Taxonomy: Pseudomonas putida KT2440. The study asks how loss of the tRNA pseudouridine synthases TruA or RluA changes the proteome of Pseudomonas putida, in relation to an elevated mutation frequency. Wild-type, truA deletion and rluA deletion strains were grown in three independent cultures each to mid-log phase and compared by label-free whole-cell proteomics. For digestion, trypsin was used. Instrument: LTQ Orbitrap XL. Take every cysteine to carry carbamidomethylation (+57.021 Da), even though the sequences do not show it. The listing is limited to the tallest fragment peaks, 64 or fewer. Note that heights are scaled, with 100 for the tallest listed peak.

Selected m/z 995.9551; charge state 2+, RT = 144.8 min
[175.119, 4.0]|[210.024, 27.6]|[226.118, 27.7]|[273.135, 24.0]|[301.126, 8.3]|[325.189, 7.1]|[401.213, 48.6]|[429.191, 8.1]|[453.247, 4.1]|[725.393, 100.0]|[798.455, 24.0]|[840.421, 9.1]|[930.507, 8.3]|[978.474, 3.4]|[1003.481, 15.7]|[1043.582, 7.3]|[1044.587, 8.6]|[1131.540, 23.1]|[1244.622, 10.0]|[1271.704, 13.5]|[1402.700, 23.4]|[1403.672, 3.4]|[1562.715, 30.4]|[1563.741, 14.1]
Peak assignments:
725.393,y6
401.213,y3
1562.715,y13
273.135,a2
1402.700,y12
1131.540,y9
1003.481,y8
1244.622,y10
840.421,y7
301.126,b2
429.191,b3
325.189,int(PNL)
175.119,y1
Best candidate: NWQCGTLQYDPNLPER [0.99]
Formula: C86H127N25O28S; Calculated mass: 1989.9003 Da; Cleavages seen: 10 of 15; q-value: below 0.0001; From protein: Threonine--tRNA ligase (thrS, Q88K27); Location: 476-491; Observed mass: 1989.896 Da